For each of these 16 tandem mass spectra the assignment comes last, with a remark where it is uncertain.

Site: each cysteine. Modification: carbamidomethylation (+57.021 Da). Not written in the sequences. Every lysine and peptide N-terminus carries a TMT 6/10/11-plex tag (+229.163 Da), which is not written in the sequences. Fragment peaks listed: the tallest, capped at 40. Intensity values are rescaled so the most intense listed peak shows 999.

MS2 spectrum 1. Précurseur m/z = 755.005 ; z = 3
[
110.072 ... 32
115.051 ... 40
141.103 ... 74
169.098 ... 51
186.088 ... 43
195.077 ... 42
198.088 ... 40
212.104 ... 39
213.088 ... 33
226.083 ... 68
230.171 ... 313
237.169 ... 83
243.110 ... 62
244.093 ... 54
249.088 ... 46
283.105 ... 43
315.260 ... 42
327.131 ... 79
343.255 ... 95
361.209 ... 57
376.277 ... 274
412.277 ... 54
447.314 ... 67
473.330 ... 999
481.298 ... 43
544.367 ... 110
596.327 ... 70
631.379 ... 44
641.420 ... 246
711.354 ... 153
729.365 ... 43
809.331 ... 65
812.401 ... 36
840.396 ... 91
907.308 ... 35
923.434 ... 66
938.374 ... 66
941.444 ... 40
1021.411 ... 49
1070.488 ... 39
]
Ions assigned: none
Proposed sequence: unknown

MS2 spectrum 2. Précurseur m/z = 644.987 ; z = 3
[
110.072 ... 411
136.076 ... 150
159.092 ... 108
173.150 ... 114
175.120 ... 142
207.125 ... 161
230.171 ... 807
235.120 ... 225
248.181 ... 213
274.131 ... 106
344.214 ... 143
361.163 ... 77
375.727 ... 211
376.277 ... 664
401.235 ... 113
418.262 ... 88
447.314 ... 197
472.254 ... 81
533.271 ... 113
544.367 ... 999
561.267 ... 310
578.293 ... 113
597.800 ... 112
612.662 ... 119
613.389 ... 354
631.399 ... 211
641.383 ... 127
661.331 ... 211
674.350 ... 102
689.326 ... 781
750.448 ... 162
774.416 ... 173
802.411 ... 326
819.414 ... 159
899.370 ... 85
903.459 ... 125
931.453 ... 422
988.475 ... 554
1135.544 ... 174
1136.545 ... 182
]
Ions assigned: 376.28 y1, 447.31 y2, 544.37 y3, 344.21 b1, 401.24 b2, 561.27 b3, 689.33 b4, 802.41 b5, 931.45 b6, 988.48 b7, 613.39 y4-H3PO4, 750.45 y5-H3PO4, 375.73 y5-H3PO4 2+, 533.27 a3, 661.33 a4, 774.42 a5, 903.46 a6, 207.13 internal PH-CO, 235.12 internal PH, 110.07 immonium H, 230.17 cleaved tag
Proposed sequence: NGCQLEGPHS[Phospho]PAK (confidence 99%)
Elemental formula: C73[13C]8H132N21[15N]2O27PS; Intensity explained: 75%; Cleavages seen: 10 of 12

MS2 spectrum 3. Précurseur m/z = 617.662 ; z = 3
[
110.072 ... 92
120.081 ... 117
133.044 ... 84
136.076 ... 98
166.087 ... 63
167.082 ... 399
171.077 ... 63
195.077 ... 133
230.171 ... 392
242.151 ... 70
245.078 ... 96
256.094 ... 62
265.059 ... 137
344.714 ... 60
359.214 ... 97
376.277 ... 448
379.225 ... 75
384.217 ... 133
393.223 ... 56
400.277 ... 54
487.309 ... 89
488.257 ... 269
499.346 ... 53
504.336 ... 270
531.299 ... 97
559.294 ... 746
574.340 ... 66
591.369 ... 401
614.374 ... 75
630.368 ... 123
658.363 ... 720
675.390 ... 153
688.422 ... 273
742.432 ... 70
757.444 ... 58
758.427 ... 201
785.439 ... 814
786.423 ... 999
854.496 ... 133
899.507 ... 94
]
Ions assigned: 376.28 y1, 504.34 y2, 591.37 y3, 688.42 y4, 344.71 y4 2+, 359.21 b1, 488.26 b2, 559.29 b3, 658.36 b4, 786.42 b5, 899.51 b6, 487.31 y2-NH3, 574.34 y3-NH3, 757.44 y5-H3PO4, 379.23 y5-H3PO4 2+, 854.50 y6-H3PO4, 531.30 a3, 630.37 a4, 758.43 a5, 242.15 internal QI, 265.06 internal PS[Phospho], 230.17 cleaved tag
Proposed sequence: EEAVQIPS[Phospho]PSQK (confidence 99%)
Elemental formula: C72[13C]8H134N17[15N]2O28P; Intensity explained: 69%; Cleavages seen: 10 of 11

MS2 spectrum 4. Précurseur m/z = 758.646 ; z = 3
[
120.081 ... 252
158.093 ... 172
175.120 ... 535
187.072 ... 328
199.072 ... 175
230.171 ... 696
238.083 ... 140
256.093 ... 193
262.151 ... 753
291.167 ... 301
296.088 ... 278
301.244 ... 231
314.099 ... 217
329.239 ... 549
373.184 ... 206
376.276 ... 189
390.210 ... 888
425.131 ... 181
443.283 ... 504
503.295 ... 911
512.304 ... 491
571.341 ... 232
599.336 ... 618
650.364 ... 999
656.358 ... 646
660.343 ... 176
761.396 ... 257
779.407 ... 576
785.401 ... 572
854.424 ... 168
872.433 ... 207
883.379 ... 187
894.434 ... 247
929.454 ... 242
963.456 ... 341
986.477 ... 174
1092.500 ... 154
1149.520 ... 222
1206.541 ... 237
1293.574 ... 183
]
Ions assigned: 175.12 y1, 262.15 y2, 390.21 y3, 503.30 y4, 650.36 y5, 779.41 y6, 894.43 y7, 329.24 b1, 443.28 b2, 883.38 b6, 158.09 y1-NH3, 373.18 y3-NH3, 761.40 y6-H2O, 963.46 y8-H3PO4, 1092.50 y9-H3PO4, 1149.52 y10-H3PO4, 1206.54 y11-H3PO4, 1293.57 y12-H3PO4, 512.30 b3-H3PO4, 599.34 b4-H3PO4, 656.36 b5-H3PO4, 785.40 b6-H3PO4, 872.43 b7-H3PO4, 929.45 b8-H3PO4, 986.48 b9-H3PO4, 301.24 a1, 187.07 internal GE, 120.08 immonium F, 230.17 cleaved tag
Proposed sequence: VNS[Phospho]SGESGGES[Phospho]DEFLQSR (confidence 75%); or VNSS[Phospho]GESGGES[Phospho]DEFLQSR (confidence 25%)

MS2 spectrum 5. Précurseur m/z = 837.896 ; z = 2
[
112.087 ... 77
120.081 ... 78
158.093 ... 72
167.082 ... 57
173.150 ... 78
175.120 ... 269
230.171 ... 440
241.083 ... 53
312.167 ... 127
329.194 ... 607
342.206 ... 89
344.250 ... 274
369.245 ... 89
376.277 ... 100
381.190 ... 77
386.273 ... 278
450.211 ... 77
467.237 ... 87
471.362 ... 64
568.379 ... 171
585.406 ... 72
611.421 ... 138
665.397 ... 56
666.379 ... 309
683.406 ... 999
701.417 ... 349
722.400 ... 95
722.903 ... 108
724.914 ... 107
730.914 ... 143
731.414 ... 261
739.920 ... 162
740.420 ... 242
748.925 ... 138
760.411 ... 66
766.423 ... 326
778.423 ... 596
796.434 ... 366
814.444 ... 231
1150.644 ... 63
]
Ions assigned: none
Proposed sequence: none found

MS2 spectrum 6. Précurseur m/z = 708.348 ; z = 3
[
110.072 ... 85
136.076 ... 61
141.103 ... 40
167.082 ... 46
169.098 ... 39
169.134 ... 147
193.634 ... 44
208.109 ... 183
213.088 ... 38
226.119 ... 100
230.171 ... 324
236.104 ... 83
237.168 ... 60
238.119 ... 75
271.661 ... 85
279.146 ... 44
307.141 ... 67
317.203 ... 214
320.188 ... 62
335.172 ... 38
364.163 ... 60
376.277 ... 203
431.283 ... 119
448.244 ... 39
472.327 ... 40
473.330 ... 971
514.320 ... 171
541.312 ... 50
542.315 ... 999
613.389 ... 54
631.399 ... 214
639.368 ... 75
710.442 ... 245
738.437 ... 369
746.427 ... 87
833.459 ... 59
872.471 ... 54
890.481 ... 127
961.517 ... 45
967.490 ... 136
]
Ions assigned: 376.28 y1, 473.33 y2, 237.17 y2 2+, 631.40 y4, 746.43 y5, 833.46 y6, 890.48 y7, 961.52 y8, 317.20 b1, 542.32 b3, 639.37 b4, 738.44 b5, 613.39 y4-H2O, 872.47 y7-H2O, 967.49 b7-H3PO4, 514.32 a3, 710.44 a5, 141.10 internal PA-CO, 169.10 internal PA, 226.12 internal PQ, 230.17 cleaved tag
Proposed sequence: SPQPVCS[Phospho]PAGSDGTPK (confidence 99%)
Elemental formula: C81[13C]8H146N21[15N]2O32PS; Intensity explained: 77%; Cleavages seen: 11 of 15

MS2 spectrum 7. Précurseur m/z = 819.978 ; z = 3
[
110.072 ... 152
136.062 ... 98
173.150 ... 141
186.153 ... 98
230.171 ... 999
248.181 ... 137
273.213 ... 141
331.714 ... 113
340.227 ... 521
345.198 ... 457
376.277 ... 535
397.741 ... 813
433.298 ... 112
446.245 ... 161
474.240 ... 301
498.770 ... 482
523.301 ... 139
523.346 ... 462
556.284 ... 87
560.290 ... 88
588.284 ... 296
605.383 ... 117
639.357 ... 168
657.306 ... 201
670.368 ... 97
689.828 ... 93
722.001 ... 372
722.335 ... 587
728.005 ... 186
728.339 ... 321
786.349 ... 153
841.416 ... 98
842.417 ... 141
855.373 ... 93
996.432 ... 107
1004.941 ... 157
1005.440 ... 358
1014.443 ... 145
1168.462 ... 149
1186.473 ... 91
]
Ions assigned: 376.28 y1, 523.35 y2, 340.23 y3 2+, 397.74 y4 2+, 498.77 y6 2+, 556.28 y7 2+, 345.20 b1, 474.24 b2, 588.28 b3, 331.71 y3-NH3 2+, 657.31 b4-H3PO4, 786.35 b5-H3PO4, 446.25 a2, 560.29 a3, 230.17 cleaved tag
Proposed sequence: DENS[Phospho]ES[Phospho]ES[Phospho]DSDDRFK (confidence 95%)
Elemental formula: C84[13C]8H145N22[15N]2O48P3; Intensity explained: 57%; Cleavages seen: 9 of 14

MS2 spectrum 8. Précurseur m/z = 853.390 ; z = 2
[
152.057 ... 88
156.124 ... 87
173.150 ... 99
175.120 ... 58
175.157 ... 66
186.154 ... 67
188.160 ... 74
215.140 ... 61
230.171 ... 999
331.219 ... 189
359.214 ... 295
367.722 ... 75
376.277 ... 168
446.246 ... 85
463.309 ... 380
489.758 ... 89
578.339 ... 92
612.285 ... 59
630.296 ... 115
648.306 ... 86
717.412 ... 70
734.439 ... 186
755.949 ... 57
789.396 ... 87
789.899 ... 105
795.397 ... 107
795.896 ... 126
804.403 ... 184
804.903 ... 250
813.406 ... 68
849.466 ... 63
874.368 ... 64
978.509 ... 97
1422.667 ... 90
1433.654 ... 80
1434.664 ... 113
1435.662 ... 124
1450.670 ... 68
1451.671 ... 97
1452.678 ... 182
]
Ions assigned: 376.28 y1, 463.31 y2, 578.34 y3, 734.44 y4, 849.47 y5, 978.51 y6, 489.76 y6 2+, 359.21 b1, 446.25 b2, 717.41 y4-NH3, 630.30 b4-H3PO4, 874.37 b6-H3PO4, 331.22 a1, 804.40 parent-H3PO4 2+, 230.17 cleaved tag, 804.90 parent-H3PO4 2+ iso1
Proposed sequence: ESS[Phospho]DEDRDSK (confidence 95%)
Elemental formula: C59[13C]8H111N16[15N]2O31P; Intensity explained: 61%; Cleavages seen: 8 of 9

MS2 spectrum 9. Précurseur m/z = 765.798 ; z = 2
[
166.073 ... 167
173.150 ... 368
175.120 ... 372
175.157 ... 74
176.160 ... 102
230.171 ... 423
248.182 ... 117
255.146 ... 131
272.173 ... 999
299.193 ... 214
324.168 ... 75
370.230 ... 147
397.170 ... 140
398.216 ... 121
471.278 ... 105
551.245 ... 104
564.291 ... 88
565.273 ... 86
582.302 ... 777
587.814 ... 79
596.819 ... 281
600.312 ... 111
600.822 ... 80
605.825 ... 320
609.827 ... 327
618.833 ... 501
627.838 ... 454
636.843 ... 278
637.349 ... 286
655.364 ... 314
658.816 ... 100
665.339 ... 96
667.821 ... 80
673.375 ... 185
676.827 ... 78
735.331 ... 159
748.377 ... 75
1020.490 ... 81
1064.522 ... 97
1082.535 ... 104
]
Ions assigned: 175.12 y1, 272.17 y2, 397.17 b1, 255.15 y2-NH3, 398.22 y4-H3PO4, 582.30 y6-H3PO4, 370.23 b2-H3PO4, 471.28 b3-H3PO4, 551.25 b3-H2O, 230.17 cleaved tag
Proposed sequence: S[Phospho]ATTT[Phospho]PSGS[Phospho]PR (confidence 55%); or S[Phospho]ATTTPS[Phospho]GS[Phospho]PR (confidence 20%); or S[Phospho]ATT[Phospho]TPSGS[Phospho]PR (confidence 10%); or S[Phospho]AT[Phospho]TTPSGS[Phospho]PR (confidence 5%)

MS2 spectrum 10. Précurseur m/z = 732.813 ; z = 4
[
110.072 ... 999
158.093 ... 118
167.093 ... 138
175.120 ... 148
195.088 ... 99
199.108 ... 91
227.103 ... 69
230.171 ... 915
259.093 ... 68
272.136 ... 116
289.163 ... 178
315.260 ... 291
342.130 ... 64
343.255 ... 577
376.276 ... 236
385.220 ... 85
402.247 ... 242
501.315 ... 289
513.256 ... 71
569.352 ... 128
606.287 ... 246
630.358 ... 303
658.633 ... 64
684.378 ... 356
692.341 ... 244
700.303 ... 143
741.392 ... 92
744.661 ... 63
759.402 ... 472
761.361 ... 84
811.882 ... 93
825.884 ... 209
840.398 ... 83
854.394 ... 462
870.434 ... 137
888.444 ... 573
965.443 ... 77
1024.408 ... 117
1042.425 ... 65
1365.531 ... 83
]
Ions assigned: none
Proposed sequence: no reliable match

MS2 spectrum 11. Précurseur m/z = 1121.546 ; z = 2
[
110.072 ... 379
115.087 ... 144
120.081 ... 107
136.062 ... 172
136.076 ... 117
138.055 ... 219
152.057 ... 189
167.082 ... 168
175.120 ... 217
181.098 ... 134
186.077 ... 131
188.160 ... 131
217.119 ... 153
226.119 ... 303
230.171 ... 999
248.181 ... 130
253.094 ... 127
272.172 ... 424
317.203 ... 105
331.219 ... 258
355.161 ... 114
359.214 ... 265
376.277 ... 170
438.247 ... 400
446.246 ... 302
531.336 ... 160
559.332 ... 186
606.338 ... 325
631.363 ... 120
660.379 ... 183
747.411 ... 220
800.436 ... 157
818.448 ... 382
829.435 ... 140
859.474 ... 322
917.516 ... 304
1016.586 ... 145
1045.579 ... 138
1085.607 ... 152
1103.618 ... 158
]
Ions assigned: none
Proposed sequence: unassigned

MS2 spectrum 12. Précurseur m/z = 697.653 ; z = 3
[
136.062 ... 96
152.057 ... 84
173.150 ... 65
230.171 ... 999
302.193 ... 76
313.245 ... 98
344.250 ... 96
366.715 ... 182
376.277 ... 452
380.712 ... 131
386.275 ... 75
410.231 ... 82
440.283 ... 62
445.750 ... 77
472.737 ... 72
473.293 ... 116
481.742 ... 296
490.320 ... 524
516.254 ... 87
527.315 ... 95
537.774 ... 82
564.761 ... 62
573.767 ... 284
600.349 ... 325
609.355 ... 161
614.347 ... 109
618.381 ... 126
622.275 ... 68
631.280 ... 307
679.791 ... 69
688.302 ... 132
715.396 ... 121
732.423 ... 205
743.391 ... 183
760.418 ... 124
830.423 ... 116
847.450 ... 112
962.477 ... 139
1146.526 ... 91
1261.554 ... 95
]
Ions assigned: 376.28 y1, 490.32 y2, 618.38 y3, 732.42 y4, 366.72 y4 2+, 847.45 y5, 962.48 y6, 481.74 y6 2+, 386.28 b1, 760.42 b5, 380.71 b5 2+, 473.29 y2-NH3, 715.40 y4-NH3, 830.42 y5-NH3, 440.28 b2-NH3, 527.32 b3-NH3, 614.35 b4-NH3, 743.39 b5-NH3, 472.74 b7-H3PO4 2+, 516.25 b8-H3PO4 2+, 1146.53 b9-H3PO4, 573.77 b9-H3PO4 2+, 1261.55 b10-H3PO4, 631.28 b10-H3PO4 2+, 688.30 b11-H3PO4 2+, 230.17 cleaved tag
Proposed sequence: RASSES[Phospho]DSDDNQNK (confidence 98%)
Elemental formula: C73[13C]8H134N23[15N]2O37P; Intensity explained: 78%; Cleavages seen: 8 of 13

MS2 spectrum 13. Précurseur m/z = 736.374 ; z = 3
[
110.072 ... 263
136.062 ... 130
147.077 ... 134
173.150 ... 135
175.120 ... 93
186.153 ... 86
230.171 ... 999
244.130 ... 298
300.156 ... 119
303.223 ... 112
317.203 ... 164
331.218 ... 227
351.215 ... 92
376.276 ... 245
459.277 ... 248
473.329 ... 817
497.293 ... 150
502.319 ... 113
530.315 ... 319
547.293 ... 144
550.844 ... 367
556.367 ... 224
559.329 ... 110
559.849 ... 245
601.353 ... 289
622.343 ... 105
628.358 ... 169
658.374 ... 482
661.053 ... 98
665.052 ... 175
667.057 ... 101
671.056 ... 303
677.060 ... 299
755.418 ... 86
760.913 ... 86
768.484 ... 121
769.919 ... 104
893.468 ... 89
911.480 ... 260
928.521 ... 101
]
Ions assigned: 376.28 y1, 473.33 y2, 331.22 b1, 459.28 b2, 530.32 b3, 601.35 b4, 658.37 b5, 556.37 y3-H3PO4, 550.84 y8-H3PO4 2+, 911.48 b8-H3PO4, 303.22 a1, 502.32 a3, 351.22 internal PPR, 230.17 cleaved tag
Proposed sequence: TQAAGPSS[Phospho]PPRPPT[Phospho]PK (confidence 80%); or TQAAGPS[Phospho]SPPRPPT[Phospho]PK (confidence 15%); or TQAAGPS[Phospho]S[Phospho]PPRPPTPK (confidence 5%)

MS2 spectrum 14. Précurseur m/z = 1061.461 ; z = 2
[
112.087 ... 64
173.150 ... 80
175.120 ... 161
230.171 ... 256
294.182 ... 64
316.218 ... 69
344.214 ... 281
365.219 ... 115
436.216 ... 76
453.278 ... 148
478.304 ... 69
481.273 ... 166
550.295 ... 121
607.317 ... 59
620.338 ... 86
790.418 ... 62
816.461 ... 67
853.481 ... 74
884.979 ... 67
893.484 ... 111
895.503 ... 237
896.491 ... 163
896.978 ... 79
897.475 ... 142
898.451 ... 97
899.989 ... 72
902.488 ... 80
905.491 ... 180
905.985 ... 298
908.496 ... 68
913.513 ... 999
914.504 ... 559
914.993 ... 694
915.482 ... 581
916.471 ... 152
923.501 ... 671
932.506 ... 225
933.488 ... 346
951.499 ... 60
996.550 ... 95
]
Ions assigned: 175.12 y1, 436.22 y4, 620.34 y6, 816.46 y8, 913.51 y9, 344.21 b1, 481.27 b2, 895.50 y9-H2O, 896.49 y9-NH3, 996.55 y10-H3PO4, 550.30 b3-H3PO4, 607.32 b4-H3PO4, 316.22 a1, 453.28 a2, 294.18 internal PPV, 365.22 internal PPVA, 478.30 internal PPVAL, 112.09 immonium R-NH3, 230.17 cleaved tag, 914.50 y9 iso1
Proposed sequence: NHS[Phospho]GS[Phospho]RT[Phospho]PPVALSSSR (confidence 99%)
Elemental formula: C75[13C]4H136N26[15N]O35P3; Intensity explained: 48%; Cleavages seen: 7 of 15

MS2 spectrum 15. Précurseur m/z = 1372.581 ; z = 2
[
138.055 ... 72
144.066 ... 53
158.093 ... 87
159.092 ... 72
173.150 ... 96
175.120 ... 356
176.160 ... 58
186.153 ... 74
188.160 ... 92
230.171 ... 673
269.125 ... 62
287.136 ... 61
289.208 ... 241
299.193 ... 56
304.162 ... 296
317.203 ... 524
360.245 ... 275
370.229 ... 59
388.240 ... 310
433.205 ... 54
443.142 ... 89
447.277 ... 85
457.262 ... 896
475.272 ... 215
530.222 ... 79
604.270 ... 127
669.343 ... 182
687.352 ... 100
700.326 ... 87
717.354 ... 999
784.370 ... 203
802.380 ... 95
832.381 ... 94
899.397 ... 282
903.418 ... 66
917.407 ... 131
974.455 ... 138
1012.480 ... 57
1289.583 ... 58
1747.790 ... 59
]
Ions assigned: 175.12 y1, 304.16 y2, 433.21 y3, 604.27 y5, 717.35 y6, 832.38 y7, 903.42 y8, 974.46 y9, 1289.58 y11, 317.20 b1, 388.24 b2, 475.27 b3, 687.35 b5, 802.38 b6, 917.41 b7, 158.09 y1-NH3, 287.14 y2-NH3, 530.22 y4-NH3, 700.33 y6-NH3, 370.23 b2-H2O, 457.26 b3-H2O, 669.34 b5-H2O, 784.37 b6-H2O, 899.40 b7-H2O, 1012.48 b8-H2O, 289.21 a1, 360.25 a2, 447.28 a3, 443.14 internal PDDD, 159.09 immonium W, 230.17 cleaved tag
Proposed sequence: SASPDDDLGS[Phospho]SNWEAADLGNEER (confidence 45%); or SASPDDDLGSS[Phospho]NWEAADLGNEER (confidence 30%); or SAS[Phospho]PDDDLGSSNWEAADLGNEER (confidence 25%)

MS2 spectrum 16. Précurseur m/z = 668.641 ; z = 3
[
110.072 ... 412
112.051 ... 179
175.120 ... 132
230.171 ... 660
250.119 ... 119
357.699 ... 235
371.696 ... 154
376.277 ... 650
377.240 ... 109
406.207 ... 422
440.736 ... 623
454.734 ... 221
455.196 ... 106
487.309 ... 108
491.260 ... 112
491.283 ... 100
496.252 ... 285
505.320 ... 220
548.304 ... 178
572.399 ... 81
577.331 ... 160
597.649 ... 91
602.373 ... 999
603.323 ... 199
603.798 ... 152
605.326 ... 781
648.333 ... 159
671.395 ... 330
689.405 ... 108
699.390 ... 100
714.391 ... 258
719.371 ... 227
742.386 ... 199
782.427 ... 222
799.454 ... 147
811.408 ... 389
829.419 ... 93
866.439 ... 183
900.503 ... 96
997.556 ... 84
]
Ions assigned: 376.28 y1, 505.32 y2, 602.37 y3, 377.24 b1, 491.28 b2, 548.30 b3, 605.33 b4, 742.39 b5, 371.70 b5 2+, 455.20 b6 2+, 487.31 y2-H2O, 671.40 y4-H3PO4, 799.45 y5-H3PO4, 900.50 y6-H3PO4, 997.56 y7-H3PO4, 811.41 b6-H3PO4, 406.21 b6-H3PO4 2+, 454.73 b7-H3PO4 2+, 577.33 a4, 714.39 a5, 110.07 immonium H, 230.17 cleaved tag
Proposed sequence: FNGGHS[Phospho]PTQS[Phospho]PEK (confidence 95%); or FNGGHS[Phospho]PT[Phospho]QSPEK (confidence 5%)
Elemental formula: C75[13C]8H130N20[15N]2O31P2; Intensity explained: 67%; Cleavages seen: 9 of 12

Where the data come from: The sample analysed here came from Mus musculus.